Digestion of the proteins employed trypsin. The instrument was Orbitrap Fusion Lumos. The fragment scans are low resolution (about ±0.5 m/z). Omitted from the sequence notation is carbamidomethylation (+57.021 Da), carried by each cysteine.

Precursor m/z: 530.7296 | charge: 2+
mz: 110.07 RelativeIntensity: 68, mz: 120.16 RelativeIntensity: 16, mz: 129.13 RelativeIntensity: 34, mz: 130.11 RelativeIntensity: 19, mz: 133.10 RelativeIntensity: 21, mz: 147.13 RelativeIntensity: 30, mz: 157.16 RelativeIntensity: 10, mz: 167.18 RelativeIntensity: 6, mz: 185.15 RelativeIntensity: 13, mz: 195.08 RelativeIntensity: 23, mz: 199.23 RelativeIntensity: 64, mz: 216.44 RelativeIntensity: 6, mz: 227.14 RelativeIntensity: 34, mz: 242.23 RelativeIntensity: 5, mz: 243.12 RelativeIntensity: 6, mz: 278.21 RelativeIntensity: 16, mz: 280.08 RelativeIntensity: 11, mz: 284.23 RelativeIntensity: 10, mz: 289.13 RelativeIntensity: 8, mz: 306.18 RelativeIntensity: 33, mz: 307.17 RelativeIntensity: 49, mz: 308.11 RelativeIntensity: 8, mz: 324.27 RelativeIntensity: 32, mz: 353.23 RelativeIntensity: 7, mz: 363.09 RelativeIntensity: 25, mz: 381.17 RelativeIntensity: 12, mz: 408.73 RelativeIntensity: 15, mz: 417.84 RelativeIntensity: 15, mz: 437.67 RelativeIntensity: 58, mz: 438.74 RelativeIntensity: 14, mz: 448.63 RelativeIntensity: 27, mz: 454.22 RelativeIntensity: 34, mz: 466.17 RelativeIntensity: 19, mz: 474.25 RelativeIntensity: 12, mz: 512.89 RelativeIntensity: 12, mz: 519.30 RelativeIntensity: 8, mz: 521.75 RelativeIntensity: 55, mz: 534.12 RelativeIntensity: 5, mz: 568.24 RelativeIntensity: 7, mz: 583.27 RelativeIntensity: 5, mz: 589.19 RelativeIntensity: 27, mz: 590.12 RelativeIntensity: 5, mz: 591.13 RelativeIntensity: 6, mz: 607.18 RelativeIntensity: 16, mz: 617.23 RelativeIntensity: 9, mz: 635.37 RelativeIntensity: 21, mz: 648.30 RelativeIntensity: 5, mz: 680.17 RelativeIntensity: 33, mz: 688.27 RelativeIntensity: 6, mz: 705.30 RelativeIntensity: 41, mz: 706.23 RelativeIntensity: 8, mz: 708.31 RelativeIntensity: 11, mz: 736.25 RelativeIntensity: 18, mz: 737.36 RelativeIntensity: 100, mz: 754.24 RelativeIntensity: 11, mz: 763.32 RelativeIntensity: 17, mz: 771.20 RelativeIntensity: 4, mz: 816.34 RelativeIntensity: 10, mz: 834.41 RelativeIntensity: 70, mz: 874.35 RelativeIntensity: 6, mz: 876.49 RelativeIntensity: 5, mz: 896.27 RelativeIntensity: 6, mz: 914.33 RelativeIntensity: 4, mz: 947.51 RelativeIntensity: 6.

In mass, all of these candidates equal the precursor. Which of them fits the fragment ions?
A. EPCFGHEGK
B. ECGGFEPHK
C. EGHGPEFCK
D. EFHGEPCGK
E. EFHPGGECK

Choice C, EGHGPEFCK. Ion matches (b and y): 8 for A, 7 for B, 14 for C, 5 for D and 8 for E.

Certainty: 0.99
Peak identities:
* 147.13 = y1+
* 307.17 = y2+
* 454.22 = y3+
* 583.27 = y4+
* 680.17 = y5+
* 737.36 = y6+
* 874.35 = y7+
* 437.67 = y7++
* 466.17 = y8++
* 324.27 = b3+
* 381.17 = b4+
* 607.18 = b6+
* 754.24 = b7+
* 914.33 = b8+
* 129.13 = y1-H2O+
* 289.13 = y2-H2O+
* 306.18 = b3-H2O+
* 363.09 = b4-H2O+
* 589.19 = b6-H2O+
* 736.25 = b7-H2O+
* 896.27 = b8-H2O+
* 353.23 = a4+
* 521.75 = prec-H2O++
* 110.07 = H immonium
* 120.16 = F immonium
* 590.12 = b6-H2O+ 13C